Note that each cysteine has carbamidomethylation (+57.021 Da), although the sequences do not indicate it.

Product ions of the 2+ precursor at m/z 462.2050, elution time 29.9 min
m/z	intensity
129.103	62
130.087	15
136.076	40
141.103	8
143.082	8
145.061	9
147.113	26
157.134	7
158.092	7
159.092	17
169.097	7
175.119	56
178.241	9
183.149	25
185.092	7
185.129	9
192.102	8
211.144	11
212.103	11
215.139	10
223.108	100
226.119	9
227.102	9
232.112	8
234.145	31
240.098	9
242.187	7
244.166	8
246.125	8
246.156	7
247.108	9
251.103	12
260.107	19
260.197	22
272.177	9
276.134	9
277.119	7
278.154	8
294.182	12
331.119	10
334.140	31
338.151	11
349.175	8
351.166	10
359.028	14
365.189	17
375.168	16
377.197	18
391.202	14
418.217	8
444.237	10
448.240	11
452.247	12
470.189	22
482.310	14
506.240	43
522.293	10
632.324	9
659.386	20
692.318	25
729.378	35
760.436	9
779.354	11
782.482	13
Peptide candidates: {"SGSWEMAR": "99%"}
Modifications: none
Formula: C38H58N12O13S
Matched intensity: 19%
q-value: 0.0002
Precursor neutral mass: 922.395 Da
Specificity: one end was not made by the enzyme
Peak annotations:
175.119 y1
246.156 y2
377.197 y3
506.240 y4
692.318 y5
779.354 y6
145.061 b2
158.092 y1-NH3
338.151 y5-NH3²⁺
159.092 Imm-W

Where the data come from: The sample under study is from Moorella thermoacetica ATCC 39073. Experimental condition: strain: ATCC 39073. Cleaved with trypsin. Acquisition details: instrument Orbitrap Fusion Lumos, fragmentation HCD.